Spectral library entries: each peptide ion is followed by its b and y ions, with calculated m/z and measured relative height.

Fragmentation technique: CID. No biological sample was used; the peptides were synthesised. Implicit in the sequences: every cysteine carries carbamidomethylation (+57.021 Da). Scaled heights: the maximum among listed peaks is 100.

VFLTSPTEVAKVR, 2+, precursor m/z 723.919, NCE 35
(247.144, 15)[b2] (274.187, 3)[y2] (360.228, 6)[b3] (402.282, 4)[y3] (450.269, 17)[y8++] (461.276, 6)[b4] (473.319, 8)[y4] (493.785, 13)[y9++] (544.309, 24)[y10++] (548.308, 3)[b5]
(572.388, 9)[y5] (587.329, 1)[b11++] (600.851, 55)[y11++] (674.385, 18)[y12++] (701.430, 11)[y6] (802.478, 5)[y7] (899.531, 100)[y8] (974.519, 2)[b9] (986.563, 49)[y9] (1087.611, 39)[y10]
(1173.651, 2)[b11] (1200.695, 16)[y11] (1272.720, 5)[b12]

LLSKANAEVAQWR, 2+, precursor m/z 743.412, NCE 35
(227.175, 3)[b2] (314.207, 6)[b3] (361.198, 14)[y2] (442.302, 12)[b4] (487.246, 1)[y8++] (489.257, 22)[y3] (499.287, 4)[b10++] (513.340, 19)[b5] (522.765, 2)[y9++] (560.294, 42)[y4]
(563.317, 2)[b11++] (586.812, 44)[y10++] (627.382, 18)[b6] (630.328, 91)[y11++] (656.356, 2)[b12++] (659.362, 27)[y5] (686.870, 20)[y12++] (698.420, 19)[b7] (788.405, 38)[y6] (827.462, 13)[b8]
(859.442, 36)[y7] (926.531, 16)[b9] (973.485, 80)[y8] (997.568, 11)[b10] (1044.522, 100)[y9] (1125.626, 13)[b11] (1172.617, 5)[y10] (1259.649, 19)[y11] (1311.706, 8)[b12]

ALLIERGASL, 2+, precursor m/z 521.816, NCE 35
(185.128, 32)[b2] (219.134, 54)[y2] (298.213, 57)[b3] (347.193, 6)[y4] (373.214, 3)[y7++] (411.297, 31)[b4] (412.753, 10)[b8++] (429.756, 94)[y8++] (456.269, 66)[b9++] (486.298, 6)[y9++]
(503.294, 28)[y5] (540.339, 7)[b5] (632.336, 97)[y6] (696.440, 22)[b6] (745.420, 94)[y7] (753.462, 5)[b7] (824.499, 100)[b8] (858.504, 79)[y8] (911.531, 27)[b9]

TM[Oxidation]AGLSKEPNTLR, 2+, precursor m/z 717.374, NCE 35
(377.149, 6)[b4] (472.762, 11)[y8++] (490.233, 11)[b5] (557.814, 11)[y10++] (593.333, 44)[y11++] (600.346, 100)[y5] (705.360, 6)[b7] (729.389, 44)[y6] (834.403, 28)[b8] (857.484, 28)[y7]
(944.516, 72)[y8] (1057.600, 11)[y9] (1114.621, 17)[y10] (1185.659, 17)[y11]